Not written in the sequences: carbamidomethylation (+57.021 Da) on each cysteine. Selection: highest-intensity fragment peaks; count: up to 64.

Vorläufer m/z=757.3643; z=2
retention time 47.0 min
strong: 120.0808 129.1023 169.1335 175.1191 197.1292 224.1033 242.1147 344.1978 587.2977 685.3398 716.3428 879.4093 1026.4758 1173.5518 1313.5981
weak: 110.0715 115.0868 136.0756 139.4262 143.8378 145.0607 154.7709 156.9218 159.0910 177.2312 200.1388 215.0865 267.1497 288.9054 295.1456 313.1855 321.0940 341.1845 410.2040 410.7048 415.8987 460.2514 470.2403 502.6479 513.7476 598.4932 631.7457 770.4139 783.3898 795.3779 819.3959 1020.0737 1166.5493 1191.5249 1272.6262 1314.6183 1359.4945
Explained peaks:
y1	175.12
y4	587.30
y5	716.34
y6	879.41
y7	1026.48
y7^2	513.75
y8	1173.55
y9	1272.63
y10^2	685.34
b2	145.06
b3	242.11
b4	341.18
y2-NH3	295.15
b3-H2O	224.10
b5-H2O	470.24
a4	313.19
internal PV-CO	169.13
internal PV	197.13
internal PVF	344.20
imm. H	110.07
imm. F	120.08
imm. Y	136.08
Shortlist:
1. GSPVFFYEFQHR [confident]
Modified residues: none | Calculated mass: 1512.7150 Da | Bonds covered: 8 of 11 | Protein: Carboxylesterase 3 (CES3, Q6UWW8) | Protein positions: 433-444 | Measured neutral mass: 1512.714 Da | Order not shown by the fragments: G1-S2, F9-H11

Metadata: The origin of the sample is Homo sapiens. Fragmentation was carried out by HCD.